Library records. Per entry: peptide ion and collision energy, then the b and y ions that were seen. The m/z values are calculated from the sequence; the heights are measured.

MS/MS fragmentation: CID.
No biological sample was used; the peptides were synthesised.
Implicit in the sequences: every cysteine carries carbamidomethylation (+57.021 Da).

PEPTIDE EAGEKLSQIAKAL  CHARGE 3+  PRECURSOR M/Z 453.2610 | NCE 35
132.102	1	y1
201.639	2	y4^2
203.139	3	y2
258.108	20	b3
258.127	20	b5^2
258.181	20	y5^2
322.211	21	y6^2
331.234	9	y3
358.185	5	b7^2
365.727	25	y7^2
387.151	12	b4
402.271	100	y4
422.214	3	b8^2
422.269	3	y8^2
486.316	45	y9^2
515.246	92	b5
515.355	92	y5
550.837	4	y10^2
578.322	1	b11^2
579.348	18	y11^2
613.841	2	b12^2
614.867	1	y12^2
628.330	1	b6
643.414	9	y6
715.362	1	b7
730.446	1	y7
843.421	1	b8
843.530	1	y8
1027.542	1	b10

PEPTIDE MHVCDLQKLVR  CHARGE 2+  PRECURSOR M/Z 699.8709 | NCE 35
269.107	70	b2
274.187	6	y2
322.120	2	b5^2
322.216	2	y5^2
368.175	45	b3
378.662	1	b6^2
378.758	1	y6^2
387.271	11	y3
436.272	1	y7^2
515.366	18	y4
516.287	9	y8^2
528.206	7	b4
563.281	2	b9^2
565.821	48	y9^2
612.815	3	b10^2
634.351	65	y10^2
643.233	39	b5
643.425	39	y5
756.317	46	b6
756.509	46	y6
871.536	27	y7
884.375	13	b7
1012.470	9	b8
1031.567	100	y8
1125.554	5	b9
1130.635	94	y9
1224.623	15	b10
1267.694	1	y10

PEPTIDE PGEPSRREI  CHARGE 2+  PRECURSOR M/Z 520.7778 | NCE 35
155.081	3	b2
261.145	1	y2
284.124	15	b3
287.177	1	y4^2
312.659	1	b6^2
330.693	1	y5^2
379.219	100	y6^2
381.177	1	b4
390.709	29	b7^2
417.246	5	y3
443.741	3	y7^2
455.230	63	b8^2
468.209	1	b5
472.251	5	y8^2
573.347	1	y4
624.310	3	b6
757.432	3	y6
780.411	1	b7
886.474	1	y7
943.496	1	y8

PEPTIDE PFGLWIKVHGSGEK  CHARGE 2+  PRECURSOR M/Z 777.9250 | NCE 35
245.128	8	b2
276.155	2	y2
302.150	32	b3
333.177	16	y3
357.182	6	y7^2
415.234	26	b4
420.209	9	y4
421.230	1	y8^2
471.284	7	b8^2
477.230	37	y5
568.324	2	b10^2
570.812	4	y10^2
601.313	48	b5
611.840	3	b11^2
614.289	56	y6
627.354	10	y11^2
640.351	3	b12^2
655.864	62	y12^2
704.872	47	b13^2
713.358	100	y7
714.397	87	b6
729.399	37	y13^2
841.453	84	y8
842.492	43	b7
941.561	28	b8
954.537	79	y9
1078.620	33	b9
1135.641	7	b10
1140.616	80	y10
1222.673	6	b11
1253.700	6	y11
1279.695	3	b12
1310.722	17	y12
1408.737	6	b13
1457.790	2	y13

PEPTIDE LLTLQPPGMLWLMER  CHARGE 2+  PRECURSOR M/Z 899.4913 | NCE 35
304.162	1	y2
328.223	3	b3
435.202	1	y3
441.307	2	b4
489.749	1	y7^2
518.259	1	y8^2
548.286	1	y4
566.786	1	y9^2
569.366	16	b5
615.312	12	y10^2
666.419	1	b6
679.341	2	y11^2
734.365	2	y5
735.883	1	y12^2
763.471	1	b7
786.407	4	y13^2
842.949	1	y14^2
847.449	1	y6
951.533	1	b9
978.490	1	y7
1035.511	1	y8
1064.617	1	b10
1132.564	4	y9
1229.617	100	y10
1250.697	1	b11
1357.676	7	y11
1363.781	1	b12
1470.760	1	y12
1494.821	1	b13
1571.807	1	y13
1623.864	1	b14

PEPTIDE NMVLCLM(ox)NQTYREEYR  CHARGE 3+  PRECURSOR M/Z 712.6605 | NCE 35
234.116	1	y3^2
246.091	5	b2
338.182	2	y2
345.159	15	b3
376.688	1	y5^2
458.220	4	y6^2
458.243	4	b4
467.225	2	y3
508.743	4	y7^2
572.773	2	y8^2
596.267	2	y4
618.274	2	b5
731.358	1	b6
752.369	1	y5
759.854	5	y11^2
835.378	1	b13^2
839.869	34	y12^2
878.393	2	b7
896.411	100	y13^2
899.900	2	b14^2
915.432	1	y6
945.945	96	y14^2
981.431	1	b15^2
992.436	1	b8
1016.480	11	y7
1120.495	1	b9
1144.538	1	y8
1221.542	1	b10
1258.581	1	y9
1384.606	1	b11

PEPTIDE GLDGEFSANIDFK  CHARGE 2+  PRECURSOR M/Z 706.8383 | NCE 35
286.140	5	b3
294.181	21	y2
343.161	2	b4
354.190	1	y6^2
409.208	37	y3
471.240	1	y8^2
472.204	20	b5
522.292	13	y4
535.761	1	y9^2
564.272	1	y10^2
619.272	25	b6
621.786	20	y11^2
636.335	26	y5
678.328	10	y12^2
777.341	10	b8
794.404	63	y7
891.384	6	b9
941.473	100	y8
1004.468	22	b10
1070.515	8	y9
1119.495	24	b11
1127.537	16	y10
1242.564	12	y11
1266.564	10	b12

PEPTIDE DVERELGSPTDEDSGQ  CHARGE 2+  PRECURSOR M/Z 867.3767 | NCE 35
291.130	2	y3
344.145	1	b3
406.157	5	y4
500.246	3	b4
535.199	3	y5
629.289	10	b5
650.226	7	y6
664.802	1	b12^2
695.808	2	y13^2
722.315	1	b13^2
742.373	52	b6
751.274	5	y7
760.329	9	y14^2
765.831	4	b14^2
794.342	20	b15^2
799.394	28	b7
809.863	5	y15^2
848.327	100	y8
886.427	97	b8
935.359	24	y9
983.479	1	b9
992.380	43	y10
1084.527	11	b10
1105.464	9	y11
1199.554	11	b11
1234.507	3	y12
1328.596	10	b12
1390.608	1	y13
1443.623	6	b13
1519.651	1	y14
1530.655	6	b14
1587.677	7	b15
1618.719	1	y15

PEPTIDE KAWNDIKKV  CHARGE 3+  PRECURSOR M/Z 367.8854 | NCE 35
118.086	1	y1
193.613	1	b3^2
200.139	1	b2
244.184	100	y4^2
246.181	4	y2
301.697	2	y5^2
308.148	1	b5^2
358.719	7	y6^2
374.276	9	y3
386.219	1	b3
428.737	1	b7^2
451.758	11	y7^2
487.277	41	y8^2
487.360	41	y4
492.785	7	b8^2
500.262	1	b4
602.387	1	y5
615.289	21	b5
716.430	1	y6
728.373	1	b6
856.468	1	b7

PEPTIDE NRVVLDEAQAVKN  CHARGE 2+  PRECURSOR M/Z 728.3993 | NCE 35
261.156	10	y2
271.151	4	b2
349.203	1	b6^2
360.224	4	y3
370.220	3	b3
413.725	5	b7^2
431.261	5	y4
449.243	9	b8^2
469.288	10	b4
494.259	1	y9^2
513.272	12	b9^2
548.791	39	b10^2
559.320	2	y5
582.372	14	b5
593.327	1	y11^2
598.325	5	b11^2
630.357	7	y6
662.373	6	b12^2
671.378	14	y12^2
697.399	49	b6
759.400	23	y7
826.442	21	b7
874.427	5	y8
897.479	14	b8
987.511	4	y9
1025.537	23	b9
1086.579	1	y10
1096.575	46	b10
1185.647	3	y11
1195.643	100	b11
1323.738	1	b12